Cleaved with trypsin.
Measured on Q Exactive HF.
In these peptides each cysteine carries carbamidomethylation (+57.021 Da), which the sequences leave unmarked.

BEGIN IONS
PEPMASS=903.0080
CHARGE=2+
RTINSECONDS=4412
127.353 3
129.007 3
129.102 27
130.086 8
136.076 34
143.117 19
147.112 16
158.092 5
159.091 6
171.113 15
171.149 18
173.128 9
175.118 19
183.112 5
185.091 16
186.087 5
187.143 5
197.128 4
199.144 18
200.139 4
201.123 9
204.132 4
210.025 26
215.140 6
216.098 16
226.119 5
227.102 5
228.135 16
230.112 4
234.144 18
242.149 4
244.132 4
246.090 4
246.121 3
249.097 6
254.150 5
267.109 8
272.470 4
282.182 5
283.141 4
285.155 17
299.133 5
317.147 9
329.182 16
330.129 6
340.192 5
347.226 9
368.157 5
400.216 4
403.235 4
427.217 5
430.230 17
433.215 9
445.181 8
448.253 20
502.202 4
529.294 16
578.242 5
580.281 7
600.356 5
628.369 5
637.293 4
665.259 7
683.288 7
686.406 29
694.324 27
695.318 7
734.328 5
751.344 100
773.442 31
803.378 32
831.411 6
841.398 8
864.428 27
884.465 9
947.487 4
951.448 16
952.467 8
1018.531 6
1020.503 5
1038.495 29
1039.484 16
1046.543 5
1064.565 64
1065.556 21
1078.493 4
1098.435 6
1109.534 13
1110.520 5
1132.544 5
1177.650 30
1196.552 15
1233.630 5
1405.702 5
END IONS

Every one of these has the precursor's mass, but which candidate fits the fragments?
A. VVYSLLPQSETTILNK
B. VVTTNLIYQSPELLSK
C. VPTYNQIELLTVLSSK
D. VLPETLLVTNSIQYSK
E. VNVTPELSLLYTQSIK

VVTTNLIYQSPELLSK, candidate B. Count of matched b and y ions: 2 for A, 9 for B, 3 for C, 2 for D and 2 for E.

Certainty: secure
Peak assignments: 129.102 = y1-H2O+; 130.086 = y1-NH3+; 136.076 = imm. Y; 147.112 = y1+; 171.149 = a2+; 199.144 = b2+; 234.144 = y2+; 282.182 = b3-H2O+; 299.133 = internal TTN-H2O; 317.147 = internal TTN; 329.182 = internal TNL; 347.226 = y3+; 427.217 = internal SPEL; 430.230 = internal TTNL; 628.369 = b6+; 686.406 = y6+; 773.442 = y7+; 884.465 = y8-NH3+; 1046.543 = y9-H2O+; 1064.565 = y9+; 1177.650 = y10+
Another precursor seems to contribute: GGGGSFGYSYGGGSGGGFSASSLGGGFGGGSR, 3+, precursor 902.39. Ions: 175.118 = y1+; 433.215 = y5+; 580.281 = y6+; 694.324 = y8+; 751.344 = y9+; 864.428 = y10+; 1038.495 = y12+; 1109.534 = y13+